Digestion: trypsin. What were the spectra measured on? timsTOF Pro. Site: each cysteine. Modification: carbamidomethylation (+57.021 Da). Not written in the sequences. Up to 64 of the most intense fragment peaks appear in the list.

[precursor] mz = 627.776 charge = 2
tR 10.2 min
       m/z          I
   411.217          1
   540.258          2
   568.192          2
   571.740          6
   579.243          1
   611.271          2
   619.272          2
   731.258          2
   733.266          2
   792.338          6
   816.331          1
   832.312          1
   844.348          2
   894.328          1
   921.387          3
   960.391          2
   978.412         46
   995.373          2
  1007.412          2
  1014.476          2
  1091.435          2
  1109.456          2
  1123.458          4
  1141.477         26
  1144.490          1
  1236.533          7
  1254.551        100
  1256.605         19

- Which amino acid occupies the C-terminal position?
  K (lysine).

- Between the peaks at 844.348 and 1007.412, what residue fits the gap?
  The distance between the peaks is 163.064, which fits the residue mass of tyrosine (Y), 163.063.

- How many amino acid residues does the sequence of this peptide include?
  Number of residues: 10.

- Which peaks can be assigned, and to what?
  {"y3 +YTK": 411.217, "y4 +E": 540.258, "y6 +DH": 792.338, "y7 +E": 921.387, "y8 +G": 978.412, "y9 +Y": 1141.477, "b7": 844.348, "b8 +Y": 1007.412, "y8-H2O": 960.391, "y9-H2O": 1123.458, "parent-NH3 2+": 619.272, "parent": 1254.551}

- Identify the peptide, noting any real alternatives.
  LYGEDHEYTK, very strong, 99%

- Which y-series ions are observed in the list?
  y3, y4, y6, y7, y8 and y9.

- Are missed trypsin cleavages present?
  No.

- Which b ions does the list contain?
  b7 and b8.